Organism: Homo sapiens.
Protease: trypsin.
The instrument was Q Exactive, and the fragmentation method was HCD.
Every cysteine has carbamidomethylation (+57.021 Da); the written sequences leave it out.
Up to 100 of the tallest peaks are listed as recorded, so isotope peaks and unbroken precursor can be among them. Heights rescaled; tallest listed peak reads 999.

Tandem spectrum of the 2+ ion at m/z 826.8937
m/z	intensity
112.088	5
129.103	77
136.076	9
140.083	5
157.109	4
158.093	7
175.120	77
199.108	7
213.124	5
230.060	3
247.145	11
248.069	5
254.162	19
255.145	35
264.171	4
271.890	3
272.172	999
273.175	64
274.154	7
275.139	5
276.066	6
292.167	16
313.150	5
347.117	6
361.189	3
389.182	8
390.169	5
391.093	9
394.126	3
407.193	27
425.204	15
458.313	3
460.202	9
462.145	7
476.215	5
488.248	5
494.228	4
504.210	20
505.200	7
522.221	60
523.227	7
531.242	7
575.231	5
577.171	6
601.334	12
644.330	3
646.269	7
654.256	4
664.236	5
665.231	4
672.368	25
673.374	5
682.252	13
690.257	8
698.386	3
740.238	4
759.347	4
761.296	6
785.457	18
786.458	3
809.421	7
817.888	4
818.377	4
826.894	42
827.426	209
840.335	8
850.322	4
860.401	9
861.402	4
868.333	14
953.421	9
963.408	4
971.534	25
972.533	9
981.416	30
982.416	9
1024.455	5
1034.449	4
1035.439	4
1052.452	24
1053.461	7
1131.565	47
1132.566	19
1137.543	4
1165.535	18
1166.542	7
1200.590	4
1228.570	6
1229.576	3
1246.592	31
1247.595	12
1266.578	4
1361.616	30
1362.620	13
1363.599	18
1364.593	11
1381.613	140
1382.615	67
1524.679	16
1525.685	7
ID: KYDN[Deamidated]CWLALTDPR
Posterior probability: 99%
Mods: deamidation on N4
Molecular formula: C73H109N19O23S
Calculated monoisotopic mass: 1651.7664 Da
Precursor mass error: +3.9 ppm
Bond coverage: 12 of 12
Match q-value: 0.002
Precursor neutral mass: 1651.773 Da
Fragment assignments:
112.088	imm. R-NH3
136.076	imm. Y
157.109	y1-H2O
158.093	y1-NH3
175.120	y1
248.069	int N[Deamidated]C-CO
254.162	y2-H2O
255.145	y2-NH3
264.171	a2
272.172	y2
273.175	y2 13C
274.154	b2-H2O
275.139	b2-NH3
276.066	int N[Deamidated]C
292.167	b2
347.117	int CW
389.182	b3-H2O
390.169	b3-NH3
391.093	int DN[Deamidated]C
394.126	int YDN[Deamidated]
407.193	b3
460.202	int CWL
462.145	int N[Deamidated]CW
488.248	y4
494.228	a4
504.210	b4-H2O
522.221	b4
523.227	b4 13C
531.242	int CWLA
575.231	int N[Deamidated]CWL
577.171	int DN[Deamidated]CW
601.334	y5
654.256	a5
664.236	b5-H2O
665.231	b5-NH3
672.368	y6
673.374	y6 13C
682.252	b5
785.457	y7
786.458	y7 13C
817.888	p-H2O 2+
818.377	p-NH3 2+
826.894	p 2+
840.335	a6
850.322	b6-H2O
868.333	b6
953.421	a7
963.408	b7-H2O
971.534	y8
972.533	y8 13C
981.416	b7
982.416	b7 13C
1024.455	a8
1034.449	b8-H2O
1052.452	b8
1053.461	b8 13C
1131.565	y9
1132.566	y9 13C
1137.543	a9
1165.535	b9
1166.542	b9 13C
1246.592	y10
1247.595	y10 13C
1266.578	b10
1361.616	y11
1362.620	y11 13C
1363.599	b11-H2O
1364.593	b11-H2O 13C
1381.613	b11
1382.615	b11 13C
1524.679	y12
1525.685	y12 13C